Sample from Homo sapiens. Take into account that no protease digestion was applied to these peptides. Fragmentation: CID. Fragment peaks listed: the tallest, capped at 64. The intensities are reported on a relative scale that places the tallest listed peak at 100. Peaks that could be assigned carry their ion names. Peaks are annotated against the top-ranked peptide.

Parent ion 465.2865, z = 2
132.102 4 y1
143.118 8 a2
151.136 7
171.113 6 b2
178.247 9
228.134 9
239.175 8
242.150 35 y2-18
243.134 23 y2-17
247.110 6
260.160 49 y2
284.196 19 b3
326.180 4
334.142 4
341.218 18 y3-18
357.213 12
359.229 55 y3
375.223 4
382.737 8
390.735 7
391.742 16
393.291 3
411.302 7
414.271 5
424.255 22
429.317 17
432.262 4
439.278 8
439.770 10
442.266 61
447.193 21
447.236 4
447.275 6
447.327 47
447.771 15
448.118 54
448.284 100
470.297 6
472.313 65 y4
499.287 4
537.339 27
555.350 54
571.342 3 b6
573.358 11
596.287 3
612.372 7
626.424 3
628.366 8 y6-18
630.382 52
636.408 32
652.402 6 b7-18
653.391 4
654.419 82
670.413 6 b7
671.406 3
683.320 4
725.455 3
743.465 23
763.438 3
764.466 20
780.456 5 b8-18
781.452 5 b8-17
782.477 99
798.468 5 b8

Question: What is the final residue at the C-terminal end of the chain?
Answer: Leucine or isoleucine, written L/I.

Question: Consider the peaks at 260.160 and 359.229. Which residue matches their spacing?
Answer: The residue mass of valine (V) is 99.068, which matches the gap of 99.069.

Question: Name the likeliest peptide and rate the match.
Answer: GLLSSLVQL (very strong)

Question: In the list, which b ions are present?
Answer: b2, b3, b6, b7 and b8.

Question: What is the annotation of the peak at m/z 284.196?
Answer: The ion at m/z 284.196 is b3, corresponding to the first 3 residues (GLL), charge 1+.

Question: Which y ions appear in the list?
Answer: y1, y2, y3 and y4.

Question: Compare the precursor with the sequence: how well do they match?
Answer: Theoretical m/z = 465.2869, thus error = -1.0 ppm.